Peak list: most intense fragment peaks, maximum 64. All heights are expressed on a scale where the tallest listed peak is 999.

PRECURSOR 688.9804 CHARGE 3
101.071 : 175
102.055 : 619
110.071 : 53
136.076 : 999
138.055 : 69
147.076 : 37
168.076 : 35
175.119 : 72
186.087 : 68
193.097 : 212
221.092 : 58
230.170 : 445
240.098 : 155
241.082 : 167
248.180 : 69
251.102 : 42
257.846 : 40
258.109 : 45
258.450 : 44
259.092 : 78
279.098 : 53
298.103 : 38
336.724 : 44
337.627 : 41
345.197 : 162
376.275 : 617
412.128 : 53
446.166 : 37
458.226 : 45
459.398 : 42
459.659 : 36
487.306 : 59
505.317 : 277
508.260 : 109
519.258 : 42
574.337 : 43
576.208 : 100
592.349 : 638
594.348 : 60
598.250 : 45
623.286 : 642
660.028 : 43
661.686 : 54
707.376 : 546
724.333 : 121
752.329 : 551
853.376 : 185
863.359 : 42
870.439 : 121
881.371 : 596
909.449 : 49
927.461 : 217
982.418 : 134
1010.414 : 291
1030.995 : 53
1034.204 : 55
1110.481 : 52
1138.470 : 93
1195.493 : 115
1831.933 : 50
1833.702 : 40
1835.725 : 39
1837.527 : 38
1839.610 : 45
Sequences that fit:
#1 [TMT6plex]-DYDEEEQGYDSEK[TMT6plex], 0.99
Mods: a TMT 6/10/11-plex tag on the N-terminus and a TMT 6/10/11-plex tag on K13; Calculated mass: 2063.9213 Da; Precursor mass error: -0.9 ppm; Matched intensity: 86%; Protein match: Serine and arginine-rich splicing factor 11 (Srsf11, E9Q6E5); Species: Mus musculus; Neutral mass: 2063.919 Da; Residues whose order the peaks leave open: none
Peak annotations: [(101.071, "Q immonium"), (102.055, "E immonium"), (136.076, "Y immonium"), (186.087, "int(QG)"), (193.097, "int(GY-CO)"), (221.092, "int(GY)"), (230.170, "intact tag"), (240.098, "int(EQ-H2O)"), (241.082, "int(EE-H2O)"), (251.102, "int(YD-CO)"), (258.109, "int(EQ)"), (259.092, "int(EE)"), (279.098, "int(YD)"), (345.197, "b1"), (376.275, "y1"), (487.306, "y2-H2O"), (505.317, "y2"), (508.260, "b2"), (519.258, "y7-H2O++"), (574.337, "y3-H2O"), (592.349, "y3"), (623.286, "b3"), (707.376, "y4"), (724.333, "a4"), (752.329, "b4"), (853.376, "a5"), (863.359, "b5-H2O"), (870.439, "y5"), (881.371, "b5"), (909.449, "y6-H2O"), (927.461, "y6"), (982.418, "a6"), (1010.414, "b6"), (1110.481, "a7"), (1138.470, "b7"), (1195.493, "b8")]

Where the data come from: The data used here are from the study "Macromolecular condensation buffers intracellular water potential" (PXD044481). The biological source of the sample is Mus musculus. The sample: material: primary lung fibroblasts; tmt channels: control, hypoosmotic, hyperosmotic, low temperature, high temperature (duplicates) mixed in one run. Cleaved with trypsin. The spectra come from Q Exactive, and fragmentation was by HCD.